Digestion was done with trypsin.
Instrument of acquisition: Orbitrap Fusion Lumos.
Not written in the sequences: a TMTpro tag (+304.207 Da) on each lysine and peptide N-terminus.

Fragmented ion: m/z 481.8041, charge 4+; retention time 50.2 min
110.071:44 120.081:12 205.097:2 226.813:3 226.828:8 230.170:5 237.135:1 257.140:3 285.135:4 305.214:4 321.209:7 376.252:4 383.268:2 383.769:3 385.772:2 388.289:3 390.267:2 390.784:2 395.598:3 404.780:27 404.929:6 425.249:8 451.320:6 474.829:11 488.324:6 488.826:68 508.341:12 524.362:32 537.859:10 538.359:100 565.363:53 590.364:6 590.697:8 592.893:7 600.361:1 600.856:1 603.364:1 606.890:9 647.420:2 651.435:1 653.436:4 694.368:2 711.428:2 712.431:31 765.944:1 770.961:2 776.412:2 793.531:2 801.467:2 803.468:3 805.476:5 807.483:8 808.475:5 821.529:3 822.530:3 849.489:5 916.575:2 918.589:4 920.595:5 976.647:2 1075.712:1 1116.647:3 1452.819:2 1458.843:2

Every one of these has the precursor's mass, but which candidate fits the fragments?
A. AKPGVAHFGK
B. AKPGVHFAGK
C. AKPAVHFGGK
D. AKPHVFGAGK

AKPAVHFGGK, choice C.

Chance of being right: 99%
Ion assignments:
* 451.320 = y1
* 508.341 = y2
* 565.363 = y3
* 712.431 = y4
* 849.489 = y5
* 425.249 = y5²⁺
* 1116.647 = y8
* 376.252 = b1
* 404.780 = b2²⁺
* 976.647 = b4
* 488.826 = b4²⁺
* 1075.712 = b5
* 538.359 = b5²⁺
* 606.890 = b6²⁺
* 404.929 = b6³⁺
* 205.097 = int(FG)
* 237.135 = int(VH)
* 257.140 = int(HF-CO)
* 285.135 = int(HF)
* 110.071 = imm(H)
* 120.081 = imm(F)
* 305.214 = cleaved tag